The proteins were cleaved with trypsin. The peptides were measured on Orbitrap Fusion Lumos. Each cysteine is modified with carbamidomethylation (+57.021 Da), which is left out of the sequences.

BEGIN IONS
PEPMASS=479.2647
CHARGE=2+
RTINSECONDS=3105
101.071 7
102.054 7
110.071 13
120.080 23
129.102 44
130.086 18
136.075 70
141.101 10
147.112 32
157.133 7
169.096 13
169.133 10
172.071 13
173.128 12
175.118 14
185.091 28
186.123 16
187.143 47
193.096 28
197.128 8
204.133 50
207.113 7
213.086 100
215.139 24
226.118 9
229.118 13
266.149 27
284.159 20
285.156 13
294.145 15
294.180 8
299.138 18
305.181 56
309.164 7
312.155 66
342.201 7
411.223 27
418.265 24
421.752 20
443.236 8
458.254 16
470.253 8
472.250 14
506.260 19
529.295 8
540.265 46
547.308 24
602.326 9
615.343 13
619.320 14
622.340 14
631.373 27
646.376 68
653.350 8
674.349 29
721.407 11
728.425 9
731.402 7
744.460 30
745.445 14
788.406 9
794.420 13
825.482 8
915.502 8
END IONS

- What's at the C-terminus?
  Alanine, A.

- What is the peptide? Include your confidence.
  VPDVELKSA
Est. probability: 98%

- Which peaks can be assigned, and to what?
  y6 = 646.376; b3 = 312.155; y3 = 305.181; b5 = 540.265; b4 = 411.223; y5 = 547.308; y4 = 418.265; a3 = 284.159; b3-H2O = 294.145; a2 = 169.133; b2 = 197.128; b6 = 653.350; y5-H2O = 529.295; int VEL = 342.201; immonium E = 102.054

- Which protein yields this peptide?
  Neuroblast differentiation-associated protein AHNAK (AHNAK, Q09666), residues 849 to 857.

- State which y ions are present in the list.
  y3, y4, y5 and y6.

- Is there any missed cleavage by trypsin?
  missed=1; after K7.